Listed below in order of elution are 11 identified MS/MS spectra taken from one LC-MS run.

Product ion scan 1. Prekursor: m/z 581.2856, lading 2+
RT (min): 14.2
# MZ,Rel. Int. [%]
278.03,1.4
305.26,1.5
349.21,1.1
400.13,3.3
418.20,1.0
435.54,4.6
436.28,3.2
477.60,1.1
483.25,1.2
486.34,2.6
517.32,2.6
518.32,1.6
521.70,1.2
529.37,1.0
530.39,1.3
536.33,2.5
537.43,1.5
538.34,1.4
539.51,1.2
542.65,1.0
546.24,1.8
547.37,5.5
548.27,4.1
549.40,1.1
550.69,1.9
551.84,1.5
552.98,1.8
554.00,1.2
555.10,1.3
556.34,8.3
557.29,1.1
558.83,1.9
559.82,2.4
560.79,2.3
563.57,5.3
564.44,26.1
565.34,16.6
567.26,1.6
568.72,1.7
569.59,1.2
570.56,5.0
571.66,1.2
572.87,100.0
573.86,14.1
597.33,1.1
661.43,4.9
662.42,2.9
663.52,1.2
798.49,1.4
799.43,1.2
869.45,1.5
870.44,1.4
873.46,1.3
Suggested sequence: EYAHNTAVTR [strong]
PTMs: none
Assignments: y5 at 547.37; y6 at 661.43

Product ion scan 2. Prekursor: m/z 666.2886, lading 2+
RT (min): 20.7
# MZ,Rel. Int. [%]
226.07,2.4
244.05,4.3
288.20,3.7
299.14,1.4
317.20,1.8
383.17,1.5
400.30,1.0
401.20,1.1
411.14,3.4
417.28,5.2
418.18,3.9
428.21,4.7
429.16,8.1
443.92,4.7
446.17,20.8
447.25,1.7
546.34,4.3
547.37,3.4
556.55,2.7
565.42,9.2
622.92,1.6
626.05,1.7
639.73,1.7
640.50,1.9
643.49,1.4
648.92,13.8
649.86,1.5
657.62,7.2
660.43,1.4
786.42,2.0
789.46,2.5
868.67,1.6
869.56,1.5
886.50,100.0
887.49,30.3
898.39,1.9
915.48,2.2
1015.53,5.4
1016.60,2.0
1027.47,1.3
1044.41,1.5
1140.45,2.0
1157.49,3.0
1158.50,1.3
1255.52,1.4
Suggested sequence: SDNEPENEEIR [very strong]
PTMs: none
Assignments: y2 at 288.20; y3 at 417.28; b4-H2O at 428.21; b4-NH3 at 429.16; y7²⁺ at 443.92; b4 at 446.17; b4+i at 447.25; y4 at 546.34; y9²⁺ at 565.42; y6 at 789.46; y7 at 886.50; y7+i at 887.49; b8 at 915.48; y8 at 1015.53; y8+i at 1016.60; b9 at 1044.41; b10 at 1157.49; b10+i at 1158.50

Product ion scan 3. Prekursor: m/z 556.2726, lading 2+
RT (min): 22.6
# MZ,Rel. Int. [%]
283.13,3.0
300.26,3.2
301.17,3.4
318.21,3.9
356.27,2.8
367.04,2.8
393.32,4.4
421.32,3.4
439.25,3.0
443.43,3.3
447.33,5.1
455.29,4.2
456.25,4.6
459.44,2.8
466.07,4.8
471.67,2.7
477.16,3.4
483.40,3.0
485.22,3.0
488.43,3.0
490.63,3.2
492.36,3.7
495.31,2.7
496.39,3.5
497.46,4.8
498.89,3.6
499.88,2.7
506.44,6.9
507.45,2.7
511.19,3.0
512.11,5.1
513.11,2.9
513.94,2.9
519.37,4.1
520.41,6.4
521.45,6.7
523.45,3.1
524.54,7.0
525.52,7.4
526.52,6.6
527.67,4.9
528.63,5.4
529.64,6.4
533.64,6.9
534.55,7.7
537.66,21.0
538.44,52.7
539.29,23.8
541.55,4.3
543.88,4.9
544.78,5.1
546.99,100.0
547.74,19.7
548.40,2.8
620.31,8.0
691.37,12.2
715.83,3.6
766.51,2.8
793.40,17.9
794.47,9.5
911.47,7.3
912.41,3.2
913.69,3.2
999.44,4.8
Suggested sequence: LSGYATTDAGR [very strong]
PTMs: none
Assignments: a4 at 393.32; b4 at 421.32; b5 at 492.36; y5 at 519.37; p-H2O²⁺ at 546.99; y6 at 620.31; y7 at 691.37; y9 at 911.47; y9+i at 912.41

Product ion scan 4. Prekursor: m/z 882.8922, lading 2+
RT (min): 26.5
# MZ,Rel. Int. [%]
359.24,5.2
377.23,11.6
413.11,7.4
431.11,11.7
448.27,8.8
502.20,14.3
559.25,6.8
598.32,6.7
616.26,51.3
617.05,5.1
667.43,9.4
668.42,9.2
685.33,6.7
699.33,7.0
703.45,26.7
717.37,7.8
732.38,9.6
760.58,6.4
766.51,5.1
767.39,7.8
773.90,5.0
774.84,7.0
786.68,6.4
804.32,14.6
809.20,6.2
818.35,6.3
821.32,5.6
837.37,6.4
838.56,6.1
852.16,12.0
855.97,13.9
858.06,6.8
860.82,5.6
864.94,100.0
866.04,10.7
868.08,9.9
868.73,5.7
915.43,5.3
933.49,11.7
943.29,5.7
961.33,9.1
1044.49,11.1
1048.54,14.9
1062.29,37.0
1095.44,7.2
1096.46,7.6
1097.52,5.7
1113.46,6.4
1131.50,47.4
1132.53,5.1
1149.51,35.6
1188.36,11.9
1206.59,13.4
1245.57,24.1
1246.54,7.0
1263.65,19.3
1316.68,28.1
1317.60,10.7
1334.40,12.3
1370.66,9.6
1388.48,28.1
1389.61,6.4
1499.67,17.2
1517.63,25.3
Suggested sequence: [+42.0106]-SATEAGGTDETSPAAETK [very strong]
PTMs: acetylation on the N-terminus
Assignments: y3-H2O at 359.24; y3 at 377.23; b4-H2O at 413.11; b4 at 431.11; y4 at 448.27; b5 at 502.20; b6 at 559.25; b7 or y6 at 616.26; y7-H2O at 685.33; b8-H2O at 699.33; y7 at 703.45; b8 at 717.37; y15²⁺ at 732.38; y8 at 804.32; y17²⁺ at 818.35; y9-H2O at 915.43; y9 at 933.49; b10-H2O at 943.29; b10 at 961.33; b11-H2O at 1044.49; y10 at 1048.54; b11 at 1062.29; b12-H2O at 1131.50; y11 at 1149.51; y12 at 1206.59; y13-H2O at 1245.57; y13 at 1263.65; y14-H2O at 1316.68; y14 at 1334.40; b15-H2O at 1370.66; b15 at 1388.48; b15+i at 1389.61; b16-H2O at 1499.67; b16 at 1517.63

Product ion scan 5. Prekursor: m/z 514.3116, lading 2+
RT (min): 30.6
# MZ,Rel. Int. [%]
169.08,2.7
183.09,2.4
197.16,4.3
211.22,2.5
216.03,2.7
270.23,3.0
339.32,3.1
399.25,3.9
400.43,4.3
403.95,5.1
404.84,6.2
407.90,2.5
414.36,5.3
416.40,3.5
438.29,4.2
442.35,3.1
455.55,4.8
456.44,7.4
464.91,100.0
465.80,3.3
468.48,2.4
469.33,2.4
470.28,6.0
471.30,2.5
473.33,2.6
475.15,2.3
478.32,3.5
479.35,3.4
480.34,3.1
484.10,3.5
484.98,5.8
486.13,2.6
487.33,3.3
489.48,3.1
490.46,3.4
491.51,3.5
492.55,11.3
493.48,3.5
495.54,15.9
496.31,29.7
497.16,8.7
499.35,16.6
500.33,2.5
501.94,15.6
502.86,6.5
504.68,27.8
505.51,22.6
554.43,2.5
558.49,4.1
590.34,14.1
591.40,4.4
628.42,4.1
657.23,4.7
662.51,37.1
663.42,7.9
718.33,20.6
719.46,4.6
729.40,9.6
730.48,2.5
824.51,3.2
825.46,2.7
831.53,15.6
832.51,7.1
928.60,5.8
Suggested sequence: VPLQTTALGK [very strong]
PTMs: none
Assignments: a2 at 169.08; b2 at 197.16; b4 at 438.29; y9²⁺ at 464.91; y6 at 590.34; y6+i at 591.40; y7 at 718.33; y7+i at 719.46; b8 at 824.51; y8 at 831.53; y8+i at 832.51; y9 at 928.60

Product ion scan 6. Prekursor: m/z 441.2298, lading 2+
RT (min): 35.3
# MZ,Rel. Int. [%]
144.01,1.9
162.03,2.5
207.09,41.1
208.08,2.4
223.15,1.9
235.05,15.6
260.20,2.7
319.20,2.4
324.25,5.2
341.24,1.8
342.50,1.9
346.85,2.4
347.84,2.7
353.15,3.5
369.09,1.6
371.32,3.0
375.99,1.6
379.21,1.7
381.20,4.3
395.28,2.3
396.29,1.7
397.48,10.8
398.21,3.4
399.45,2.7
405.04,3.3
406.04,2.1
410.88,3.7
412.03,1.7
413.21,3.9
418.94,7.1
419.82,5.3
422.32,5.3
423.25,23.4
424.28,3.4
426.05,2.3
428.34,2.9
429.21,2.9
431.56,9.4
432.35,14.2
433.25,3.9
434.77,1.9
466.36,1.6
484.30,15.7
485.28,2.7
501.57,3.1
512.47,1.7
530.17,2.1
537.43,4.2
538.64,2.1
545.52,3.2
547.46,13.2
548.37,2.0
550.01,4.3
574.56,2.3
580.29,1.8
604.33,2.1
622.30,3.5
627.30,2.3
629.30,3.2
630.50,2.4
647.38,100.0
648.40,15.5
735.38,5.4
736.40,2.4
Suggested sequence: SFYSHIK [very strong]
PTMs: none
Assignments: a2 at 207.09; b2 at 235.05; y2 at 260.20; b3 at 398.21; p-H2O²⁺ at 432.35; y4 at 484.30; b5-H2O at 604.33; b5 at 622.30; y5-H2O at 629.30; y5 at 647.38; y5+i at 648.40; b6 at 735.38; b6+i at 736.40

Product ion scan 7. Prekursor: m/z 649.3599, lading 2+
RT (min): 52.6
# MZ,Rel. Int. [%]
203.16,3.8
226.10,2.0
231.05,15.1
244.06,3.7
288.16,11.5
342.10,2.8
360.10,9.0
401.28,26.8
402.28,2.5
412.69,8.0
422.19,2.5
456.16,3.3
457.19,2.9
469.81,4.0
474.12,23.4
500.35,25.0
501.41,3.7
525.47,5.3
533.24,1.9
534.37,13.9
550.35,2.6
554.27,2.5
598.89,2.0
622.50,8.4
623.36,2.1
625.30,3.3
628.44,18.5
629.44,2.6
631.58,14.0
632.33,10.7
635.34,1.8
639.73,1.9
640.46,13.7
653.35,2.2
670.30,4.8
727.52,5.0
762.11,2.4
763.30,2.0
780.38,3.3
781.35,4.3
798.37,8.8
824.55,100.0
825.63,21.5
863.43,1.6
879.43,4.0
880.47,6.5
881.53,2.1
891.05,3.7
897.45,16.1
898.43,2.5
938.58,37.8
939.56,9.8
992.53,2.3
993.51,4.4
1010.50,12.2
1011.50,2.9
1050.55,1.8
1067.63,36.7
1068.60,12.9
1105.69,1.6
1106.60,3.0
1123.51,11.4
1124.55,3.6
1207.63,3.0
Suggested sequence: TEENPVQVLIR [very strong]
PTMs: none
Assignments: a2 at 203.16; b2 at 231.05; y2 at 288.16; b3-H2O at 342.10; b3 at 360.10; y3 at 401.28; y3+i at 402.28; y7²⁺ at 412.69; b4-H2O at 456.16; y8²⁺ at 469.81; b4 at 474.12; y4 at 500.35; y4+i at 501.41; y9²⁺ at 534.37; b5-NH3 at 554.27; y10²⁺ at 598.89; y5 at 628.44; y5+i at 629.44; p-H2O²⁺ at 640.46; b6-NH3 at 653.35; b6 at 670.30; y6 at 727.52; b7-H2O at 780.38; b7-NH3 at 781.35; b7 at 798.37; y7 at 824.55; y7+i at 825.63; b8-H2O at 879.43; b8-NH3 at 880.47; b8-NH3+i at 881.53; b8 at 897.45; b8+i at 898.43; y8 at 938.58; y8+i at 939.56; b9-H2O at 992.53; b9-NH3 at 993.51; b9 at 1010.50; b9+i at 1011.50; y9-NH3 at 1050.55; y9 at 1067.63; y9+i at 1068.60; b10-NH3 at 1106.60; b10 at 1123.51; b10+i at 1124.55

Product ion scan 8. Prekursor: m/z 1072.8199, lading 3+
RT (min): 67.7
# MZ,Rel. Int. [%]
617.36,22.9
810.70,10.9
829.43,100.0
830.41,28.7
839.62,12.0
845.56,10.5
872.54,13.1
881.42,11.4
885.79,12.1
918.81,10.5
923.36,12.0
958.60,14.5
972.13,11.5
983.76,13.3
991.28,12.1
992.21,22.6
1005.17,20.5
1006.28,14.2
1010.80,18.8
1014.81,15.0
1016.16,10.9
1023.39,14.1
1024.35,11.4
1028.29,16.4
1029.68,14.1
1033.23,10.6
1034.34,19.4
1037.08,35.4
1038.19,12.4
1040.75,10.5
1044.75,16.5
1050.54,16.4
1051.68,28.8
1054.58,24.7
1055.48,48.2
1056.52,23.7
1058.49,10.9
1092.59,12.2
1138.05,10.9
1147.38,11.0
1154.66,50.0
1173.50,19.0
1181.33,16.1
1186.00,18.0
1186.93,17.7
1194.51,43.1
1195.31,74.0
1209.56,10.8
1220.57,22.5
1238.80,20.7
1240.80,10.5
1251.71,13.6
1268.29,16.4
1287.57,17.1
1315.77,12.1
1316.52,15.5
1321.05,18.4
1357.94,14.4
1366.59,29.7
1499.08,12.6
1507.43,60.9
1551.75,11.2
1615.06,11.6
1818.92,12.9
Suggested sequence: LSVSVTGAENGSGDSASLADDEPDIPDPMNAGK [strong]
PTMs: none
Assignments: y6 at 617.36; y8 at 829.43; y8+i at 830.41; b10 at 958.60; y19²⁺ at 972.13; y20²⁺ at 1029.68; b24²⁺ at 1138.05; y11 at 1154.66; b25²⁺ at 1194.51; y25²⁺ at 1251.71; y27²⁺ at 1315.77; b31²⁺ at 1507.43; b20 at 1818.92

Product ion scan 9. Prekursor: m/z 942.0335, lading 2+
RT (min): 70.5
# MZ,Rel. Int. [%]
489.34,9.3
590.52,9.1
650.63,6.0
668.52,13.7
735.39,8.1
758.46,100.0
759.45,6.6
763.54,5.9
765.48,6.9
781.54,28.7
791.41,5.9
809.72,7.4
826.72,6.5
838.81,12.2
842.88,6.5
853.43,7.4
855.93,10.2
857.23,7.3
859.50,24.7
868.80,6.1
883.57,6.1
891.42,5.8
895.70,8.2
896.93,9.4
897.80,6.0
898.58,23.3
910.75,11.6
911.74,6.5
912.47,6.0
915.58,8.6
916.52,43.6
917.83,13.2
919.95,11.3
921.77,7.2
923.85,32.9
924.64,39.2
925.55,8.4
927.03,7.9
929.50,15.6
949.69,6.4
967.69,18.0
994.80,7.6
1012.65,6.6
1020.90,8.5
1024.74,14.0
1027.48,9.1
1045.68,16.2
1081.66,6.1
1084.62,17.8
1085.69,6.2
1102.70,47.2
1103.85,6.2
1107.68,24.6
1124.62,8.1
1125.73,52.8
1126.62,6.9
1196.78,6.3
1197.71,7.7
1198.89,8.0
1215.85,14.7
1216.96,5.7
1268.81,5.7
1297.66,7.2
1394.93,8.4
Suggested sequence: VIALLSALGEGTPATSINR [strong]
PTMs: none
Assignments: y4 at 489.34; y5 at 590.52; b7-H2O at 650.63; b7 at 668.52; y7 at 758.46; y7+i at 759.45; b8-H2O at 763.54; b8 at 781.54; y8 at 859.50; y9-H2O at 898.58; y9 at 916.52; b10-H2O at 949.69; b10 at 967.69; b11 at 1024.74; y10 at 1045.68; y11-H2O at 1084.62; y11 at 1102.70; y11+i at 1103.85; b12-H2O at 1107.68; b12 at 1125.73; b12+i at 1126.62; y12-H2O at 1197.71; y12 at 1215.85; y12+i at 1216.96; y13-H2O at 1268.81; b15 at 1394.93

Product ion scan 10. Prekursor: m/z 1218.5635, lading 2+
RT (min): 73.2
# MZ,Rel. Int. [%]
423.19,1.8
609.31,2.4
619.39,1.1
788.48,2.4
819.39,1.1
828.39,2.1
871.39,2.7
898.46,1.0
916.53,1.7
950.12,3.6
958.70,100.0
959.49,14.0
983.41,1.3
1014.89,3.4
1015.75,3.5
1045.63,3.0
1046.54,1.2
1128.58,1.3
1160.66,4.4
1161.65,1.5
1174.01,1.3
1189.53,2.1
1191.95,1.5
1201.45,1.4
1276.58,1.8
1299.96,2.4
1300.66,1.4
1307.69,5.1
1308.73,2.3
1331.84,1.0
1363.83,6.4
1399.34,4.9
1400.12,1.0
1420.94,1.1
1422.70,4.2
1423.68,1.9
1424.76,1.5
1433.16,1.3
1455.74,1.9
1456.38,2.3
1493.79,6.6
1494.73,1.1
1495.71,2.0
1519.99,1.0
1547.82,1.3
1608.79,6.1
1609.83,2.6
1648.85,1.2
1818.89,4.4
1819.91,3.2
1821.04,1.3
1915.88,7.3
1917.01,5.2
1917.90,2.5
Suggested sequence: EYDLPPLDADFDEQGGSAELVR [strong]
PTMs: none
Assignments: y8 at 788.48; b7 at 828.39; y9 at 916.53; y18²⁺ at 958.70; y10 at 1045.63; y10+i at 1046.54; y11 at 1160.66; y11+i at 1161.65; y12 at 1307.69; y12+i at 1308.73; y13 at 1422.70; y13+i at 1423.68; y14 at 1493.79; y14+i at 1494.73; y15 at 1608.79; y15+i at 1609.83; y17 at 1818.89; y17+i at 1819.91; y18 at 1915.88; y18+i at 1917.01

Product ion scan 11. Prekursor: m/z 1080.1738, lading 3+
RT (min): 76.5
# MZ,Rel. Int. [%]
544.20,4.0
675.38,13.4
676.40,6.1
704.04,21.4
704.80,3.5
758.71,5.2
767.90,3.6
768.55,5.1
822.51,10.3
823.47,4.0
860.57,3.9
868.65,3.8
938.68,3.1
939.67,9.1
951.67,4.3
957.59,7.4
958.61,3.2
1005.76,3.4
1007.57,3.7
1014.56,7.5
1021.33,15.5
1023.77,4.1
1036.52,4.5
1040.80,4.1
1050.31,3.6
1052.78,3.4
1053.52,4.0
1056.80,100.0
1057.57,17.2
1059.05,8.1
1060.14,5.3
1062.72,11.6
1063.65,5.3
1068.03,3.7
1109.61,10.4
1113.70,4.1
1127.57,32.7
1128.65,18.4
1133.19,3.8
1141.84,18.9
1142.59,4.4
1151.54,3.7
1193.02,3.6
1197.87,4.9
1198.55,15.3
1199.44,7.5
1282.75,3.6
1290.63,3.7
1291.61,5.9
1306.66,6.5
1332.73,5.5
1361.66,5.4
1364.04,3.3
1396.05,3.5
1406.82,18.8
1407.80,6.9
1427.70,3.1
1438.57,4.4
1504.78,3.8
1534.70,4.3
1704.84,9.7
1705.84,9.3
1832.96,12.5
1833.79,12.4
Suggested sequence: GIEQAESELGIAYDEVQPSAAEEFPQFQR [strong]
PTMs: none
Assignments: y5 at 675.38; y5+i at 676.40; y12²⁺ at 704.04; y13²⁺ at 767.90; y6 at 822.51; y6+i at 823.47; y16²⁺ at 939.67; y7 at 951.67; b9 at 957.59; b9+i at 958.61; b10 at 1014.56; y17²⁺ at 1021.33; y18²⁺ at 1056.80; y8-H2O at 1062.72; b11-H2O at 1109.61; b11 at 1127.57; b11+i at 1128.65; y20²⁺ at 1141.84; y9 at 1151.54; b12 or y21²⁺ at 1198.55; b24²⁺ at 1282.75; y11-H2O at 1291.61; b13 at 1361.66; y12 at 1406.82; y12+i at 1407.80; b16 at 1704.84; b16+i at 1705.84; b17 at 1832.96; b17+i at 1833.79

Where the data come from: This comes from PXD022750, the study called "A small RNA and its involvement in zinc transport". The specimen is from Haloferax volcanii. Sample details: strain: H66; genotype: wild type; material: cells; extract: cytosolic fraction; medium: Hv-Ca medium with uracil; time: exponential phase (OD650 0.6-0.74). The proteins had been digested by trypsin. The fragmentation method was CID, and the measurements were made on LTQ Orbitrap Velos. MS2 resolution: low (0.5 m/z tolerance).